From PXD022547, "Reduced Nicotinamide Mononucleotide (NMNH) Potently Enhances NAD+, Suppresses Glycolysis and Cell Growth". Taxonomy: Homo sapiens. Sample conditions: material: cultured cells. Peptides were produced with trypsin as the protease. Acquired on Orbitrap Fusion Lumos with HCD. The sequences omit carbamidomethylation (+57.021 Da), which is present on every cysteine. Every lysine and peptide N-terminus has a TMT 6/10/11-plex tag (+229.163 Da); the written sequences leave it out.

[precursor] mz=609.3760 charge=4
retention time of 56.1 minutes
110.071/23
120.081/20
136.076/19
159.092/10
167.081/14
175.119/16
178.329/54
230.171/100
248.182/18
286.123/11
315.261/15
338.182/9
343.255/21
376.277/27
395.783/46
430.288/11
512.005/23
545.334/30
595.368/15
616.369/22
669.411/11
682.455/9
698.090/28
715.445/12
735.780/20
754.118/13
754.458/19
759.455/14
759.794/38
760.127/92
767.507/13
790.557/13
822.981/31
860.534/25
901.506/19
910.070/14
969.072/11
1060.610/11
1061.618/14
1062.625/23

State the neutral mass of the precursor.
Computed: 2433.475 Da. Method: (m/z − 1.00728) × 4.

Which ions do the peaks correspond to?
159.09 Imm-W | 230.17 whole tag | 315.26 a1 | 343.26 b1 | 376.28 y1 | 395.78 y3++ | 430.29 b2 | 512.01 y8+++ | 616.37 b3 | 682.46 y6++ | 698.09 y13+++ | 715.45 b4 | 754.46 b5-H2O | 767.51 y8++ | 790.56 y3 | 822.98 b11++ | 860.53 y10++ | 901.51 b6 | 910.07 y11++

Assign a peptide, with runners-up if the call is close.
ISWVGEAVKTDGKK
Certainty: almost certain

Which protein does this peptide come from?
DNA (cytosine-5)-methyltransferase 1 (DNMT1, P26358), residues 731 to 744.